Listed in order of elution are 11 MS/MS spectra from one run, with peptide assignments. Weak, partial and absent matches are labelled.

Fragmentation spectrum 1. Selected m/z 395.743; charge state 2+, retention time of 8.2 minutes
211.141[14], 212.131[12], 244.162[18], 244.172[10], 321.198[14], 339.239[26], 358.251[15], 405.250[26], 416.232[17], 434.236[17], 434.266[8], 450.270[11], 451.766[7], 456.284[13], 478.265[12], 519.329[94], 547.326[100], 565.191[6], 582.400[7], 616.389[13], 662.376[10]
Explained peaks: nothing assigned
Leading candidate: not identified

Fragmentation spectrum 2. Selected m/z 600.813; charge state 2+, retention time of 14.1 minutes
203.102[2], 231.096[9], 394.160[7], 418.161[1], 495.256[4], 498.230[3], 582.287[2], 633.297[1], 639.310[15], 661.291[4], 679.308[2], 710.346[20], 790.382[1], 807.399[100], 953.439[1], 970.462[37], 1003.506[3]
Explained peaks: nothing assigned
Leading candidate: none found

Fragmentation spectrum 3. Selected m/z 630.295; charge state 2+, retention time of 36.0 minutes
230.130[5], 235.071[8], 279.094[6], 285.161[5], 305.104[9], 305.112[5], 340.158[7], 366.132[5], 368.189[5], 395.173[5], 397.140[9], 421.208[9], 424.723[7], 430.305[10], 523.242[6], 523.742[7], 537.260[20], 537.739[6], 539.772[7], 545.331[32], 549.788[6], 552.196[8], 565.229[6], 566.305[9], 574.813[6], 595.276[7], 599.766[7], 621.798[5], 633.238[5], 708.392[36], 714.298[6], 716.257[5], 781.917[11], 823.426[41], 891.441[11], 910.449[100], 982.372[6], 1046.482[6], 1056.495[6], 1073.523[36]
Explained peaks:
m/z 823.426: y7
m/z 910.449: y8
Leading candidate: TTM[+15.9949]SANRSYGR
P(correct): 30%
Close rivals: none close

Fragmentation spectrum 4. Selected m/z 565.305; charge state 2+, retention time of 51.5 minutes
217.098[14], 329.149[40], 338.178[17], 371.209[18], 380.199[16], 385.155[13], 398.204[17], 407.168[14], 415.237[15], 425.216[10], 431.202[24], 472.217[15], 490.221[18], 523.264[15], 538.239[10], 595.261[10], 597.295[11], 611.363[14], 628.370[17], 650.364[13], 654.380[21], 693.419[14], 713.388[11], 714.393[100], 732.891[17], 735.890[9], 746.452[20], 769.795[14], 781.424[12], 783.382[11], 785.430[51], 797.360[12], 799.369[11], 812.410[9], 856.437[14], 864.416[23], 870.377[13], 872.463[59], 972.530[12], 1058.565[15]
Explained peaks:
m/z 714.393: y6
m/z 785.430: y7
m/z 872.463: y8
m/z 1058.565: y10
m/z 398.204: b5-H2O
Leading candidate: ASVSAPWLGNK
P(correct): 90%
Close rivals: none close
Protein match: 2,4-dienoyl-CoA reductase (SAMN05444388_101778, A0A1M5HB01)
Stretches of unproven order: S2-V3, P6-K11

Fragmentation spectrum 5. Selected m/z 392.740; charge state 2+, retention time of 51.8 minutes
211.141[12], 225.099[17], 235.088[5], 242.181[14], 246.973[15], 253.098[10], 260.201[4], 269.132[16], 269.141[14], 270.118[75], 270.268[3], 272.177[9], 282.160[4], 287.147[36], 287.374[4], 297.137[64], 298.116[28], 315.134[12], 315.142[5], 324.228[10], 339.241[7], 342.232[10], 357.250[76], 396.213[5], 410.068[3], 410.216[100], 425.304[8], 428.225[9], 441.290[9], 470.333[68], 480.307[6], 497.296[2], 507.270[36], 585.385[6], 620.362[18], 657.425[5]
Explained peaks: nothing assigned
Leading candidate: unidentified

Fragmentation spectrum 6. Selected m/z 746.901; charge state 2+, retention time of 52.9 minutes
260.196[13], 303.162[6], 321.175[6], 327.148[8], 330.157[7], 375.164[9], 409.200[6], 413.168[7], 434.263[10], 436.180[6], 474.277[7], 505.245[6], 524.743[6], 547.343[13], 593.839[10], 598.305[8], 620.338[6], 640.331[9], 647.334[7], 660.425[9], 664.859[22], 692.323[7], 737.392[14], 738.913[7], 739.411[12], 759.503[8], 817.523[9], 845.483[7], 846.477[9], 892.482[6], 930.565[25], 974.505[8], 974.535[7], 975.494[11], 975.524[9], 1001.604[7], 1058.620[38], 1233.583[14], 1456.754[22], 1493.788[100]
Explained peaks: nothing assigned
Leading candidate: unassigned

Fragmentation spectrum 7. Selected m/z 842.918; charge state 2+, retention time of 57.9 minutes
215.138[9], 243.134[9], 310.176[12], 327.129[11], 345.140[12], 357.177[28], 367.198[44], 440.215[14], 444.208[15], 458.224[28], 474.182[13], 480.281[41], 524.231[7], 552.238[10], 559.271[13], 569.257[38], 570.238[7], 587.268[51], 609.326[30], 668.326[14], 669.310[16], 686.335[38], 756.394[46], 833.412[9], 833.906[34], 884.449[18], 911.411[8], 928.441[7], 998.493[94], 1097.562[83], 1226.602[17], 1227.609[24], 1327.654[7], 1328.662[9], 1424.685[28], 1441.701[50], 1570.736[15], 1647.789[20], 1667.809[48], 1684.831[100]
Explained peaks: nothing assigned
Leading candidate: no confident match
Some peaks fit a peptide that may have been co-isolated: LENTEVNQFELGYK (2+, m/z 842.41): b2 243.134, y2 310.176, b3 357.177, y3 367.198, b4 458.224, y4 480.281, b5 587.268, y5 609.326, b6 686.335, y6 756.394, y7 884.449, b8 928.441, y8 998.493, y9 1097.562, y10 1226.602, y11 1327.654, y12 1441.701, y13 1570.736

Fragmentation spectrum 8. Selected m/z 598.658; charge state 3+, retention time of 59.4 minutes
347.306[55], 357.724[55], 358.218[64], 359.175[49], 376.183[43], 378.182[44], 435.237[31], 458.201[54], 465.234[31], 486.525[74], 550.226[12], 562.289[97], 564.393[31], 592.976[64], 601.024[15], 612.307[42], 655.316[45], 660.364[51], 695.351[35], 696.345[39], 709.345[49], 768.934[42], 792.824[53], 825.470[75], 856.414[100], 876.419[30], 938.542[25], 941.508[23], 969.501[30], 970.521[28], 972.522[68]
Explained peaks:
m/z 376.183: y3
m/z 562.289: y5
m/z 709.345: y6
m/z 856.414: y7
m/z 969.501: y8
m/z 825.470: b7
m/z 938.542: b8
m/z 660.364: b11^2
m/z 592.976: precursor-NH3^3
Leading candidate: IKVQNNQLFFSVDNK
P(correct): 90%
Close rivals: none close
Stretches of unproven order: I1-Q7, D13-K15

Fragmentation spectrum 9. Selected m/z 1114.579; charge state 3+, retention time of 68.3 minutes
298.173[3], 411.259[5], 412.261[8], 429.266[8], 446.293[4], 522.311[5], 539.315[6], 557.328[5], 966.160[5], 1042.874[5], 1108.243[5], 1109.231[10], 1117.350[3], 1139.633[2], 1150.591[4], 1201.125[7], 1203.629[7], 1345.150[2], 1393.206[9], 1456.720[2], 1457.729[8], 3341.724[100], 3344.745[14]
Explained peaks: nothing assigned
Leading candidate: not identified

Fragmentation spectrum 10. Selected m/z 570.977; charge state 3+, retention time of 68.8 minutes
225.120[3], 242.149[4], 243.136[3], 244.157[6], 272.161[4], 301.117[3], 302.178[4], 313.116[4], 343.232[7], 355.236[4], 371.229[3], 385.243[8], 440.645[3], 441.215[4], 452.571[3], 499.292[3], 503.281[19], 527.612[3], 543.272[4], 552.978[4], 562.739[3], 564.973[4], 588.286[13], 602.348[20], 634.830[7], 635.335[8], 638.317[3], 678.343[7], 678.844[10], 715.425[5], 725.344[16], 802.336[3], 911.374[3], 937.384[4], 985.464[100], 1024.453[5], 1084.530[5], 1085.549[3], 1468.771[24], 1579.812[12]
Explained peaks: nothing assigned
Leading candidate: no confident match
Some peaks fit a peptide that may have been co-isolated: IQISALVPYHFHER (3+, m/z 570.64): b2 242.149, b3 355.236, y4 588.286, y5 725.344, y7 985.464, y8 1084.530, y12 1468.771

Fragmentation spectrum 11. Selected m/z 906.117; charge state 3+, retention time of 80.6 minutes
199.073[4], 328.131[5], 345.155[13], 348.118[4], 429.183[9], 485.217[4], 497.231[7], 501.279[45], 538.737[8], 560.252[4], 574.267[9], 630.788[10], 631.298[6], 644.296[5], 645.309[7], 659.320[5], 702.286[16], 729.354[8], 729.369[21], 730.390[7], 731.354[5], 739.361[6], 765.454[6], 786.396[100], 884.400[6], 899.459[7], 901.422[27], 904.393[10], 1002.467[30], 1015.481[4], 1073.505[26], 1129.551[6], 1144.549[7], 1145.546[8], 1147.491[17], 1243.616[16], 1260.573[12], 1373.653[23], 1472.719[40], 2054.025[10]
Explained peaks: nothing assigned
Leading candidate: unidentified
Some peaks fit a peptide that may have been co-isolated: NMVTGAAQMDGAILVVAATDGPMPQTR (3+, m/z 905.78): y4 501.279, b6 574.267, y6 729.369, y7 786.396, y8 901.422, y9 1002.467, y10 1073.505, b12 1147.491, y12 1243.616, b13 1260.573, b14 1373.653, b15 1472.719

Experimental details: The origin of the sample is Flavobacterium johnsoniae. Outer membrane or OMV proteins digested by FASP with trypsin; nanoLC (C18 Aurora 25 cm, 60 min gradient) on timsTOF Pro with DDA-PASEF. Experimental condition: medium: CYE medium. Proteolysis: trypsin. The instrument was timsTOF Pro.